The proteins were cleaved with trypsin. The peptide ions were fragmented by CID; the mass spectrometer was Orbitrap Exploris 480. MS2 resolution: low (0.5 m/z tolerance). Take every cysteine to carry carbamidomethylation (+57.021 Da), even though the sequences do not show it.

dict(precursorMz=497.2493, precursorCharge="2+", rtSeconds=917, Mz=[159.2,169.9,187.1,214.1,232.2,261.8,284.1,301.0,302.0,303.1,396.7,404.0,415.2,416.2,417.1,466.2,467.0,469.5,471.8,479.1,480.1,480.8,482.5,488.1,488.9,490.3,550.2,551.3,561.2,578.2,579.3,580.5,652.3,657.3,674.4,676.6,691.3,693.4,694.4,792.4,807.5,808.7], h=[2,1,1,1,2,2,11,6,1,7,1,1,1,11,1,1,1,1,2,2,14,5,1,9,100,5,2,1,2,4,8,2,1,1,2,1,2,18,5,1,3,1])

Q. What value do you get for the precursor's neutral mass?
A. Neutral mass: 992.484 Da; formula: (m/z − 1.00728) × 2.

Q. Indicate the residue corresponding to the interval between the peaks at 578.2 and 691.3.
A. gap=113.1; residue=leucine or isoleucine (L/I); residue mass=113.1

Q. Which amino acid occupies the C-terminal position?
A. R, that is, arginine.

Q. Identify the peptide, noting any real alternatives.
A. WNNYIAGR
P(correct): 0.99
Runners-up: none found

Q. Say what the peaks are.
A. 284.1 b2-NH3; 303.1 y3; 416.2 y4; 417.1 y4 isotope; 488.1 precursor-H2O 2+; 550.2 a4; 578.2 b4; 579.3 y5; 580.5 y5 isotope; 691.3 b5; 693.4 y6; 694.4 y6 isotope; 807.5 y7

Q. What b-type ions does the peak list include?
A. b4 and b5.